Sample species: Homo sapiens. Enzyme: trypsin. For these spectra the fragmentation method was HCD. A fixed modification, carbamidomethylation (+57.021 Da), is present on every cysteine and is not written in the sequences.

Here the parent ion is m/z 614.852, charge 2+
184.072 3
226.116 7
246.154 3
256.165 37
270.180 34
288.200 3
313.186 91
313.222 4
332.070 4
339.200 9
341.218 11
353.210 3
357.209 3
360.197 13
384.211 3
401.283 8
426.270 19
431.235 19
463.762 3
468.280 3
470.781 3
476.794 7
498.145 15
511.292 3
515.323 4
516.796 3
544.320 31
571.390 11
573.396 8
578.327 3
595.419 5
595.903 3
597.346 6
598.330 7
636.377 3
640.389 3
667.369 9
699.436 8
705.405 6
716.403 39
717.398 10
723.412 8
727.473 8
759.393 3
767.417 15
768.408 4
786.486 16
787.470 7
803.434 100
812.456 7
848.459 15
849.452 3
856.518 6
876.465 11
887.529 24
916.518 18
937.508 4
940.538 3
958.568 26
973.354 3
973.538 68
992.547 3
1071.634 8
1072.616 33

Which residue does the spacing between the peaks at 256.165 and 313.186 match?
The two peaks differ by 57.021; this matches glycine (G), residue mass 57.021.

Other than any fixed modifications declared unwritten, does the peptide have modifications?
Yes, the peptide carries carbamylation on the N-terminus.

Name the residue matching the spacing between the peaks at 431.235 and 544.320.
Gap: 113.085 | Match: leucine or isoleucine (L/I) | Residue mass: 113.084

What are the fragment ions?
246.154 is y2 | 256.165 is b2 | 270.180 is internal VGL | 313.186 is b3 | 357.209 is internal VGLS | 360.197 is y3 | 426.270 is b4 | 431.235 is y4 | 544.320 is y5 | 598.330 is y6-NH3 | 667.369 is b7-H2O | 716.403 is y7 | 803.434 is y8 | 916.518 is y9 | 973.538 is y10 | 1072.616 is y11

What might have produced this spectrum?
1. [Carbamyl]-IVGLSTALANAR, probability 99%

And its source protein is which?
Activating signal cointegrator 1 complex subunit 3 (ASCC3, Q8N3C0), residues 1486 to 1497.

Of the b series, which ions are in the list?
b2, b3 and b4.

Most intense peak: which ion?
The peak at m/z 803.434 is the ion y8, which here means the last 8 residues (STALANAR), charge 1+.

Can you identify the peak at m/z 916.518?
Ion: y9. m/z: 916.518. Corresponds to the last 9 residues (LSTALANAR), charge 1+.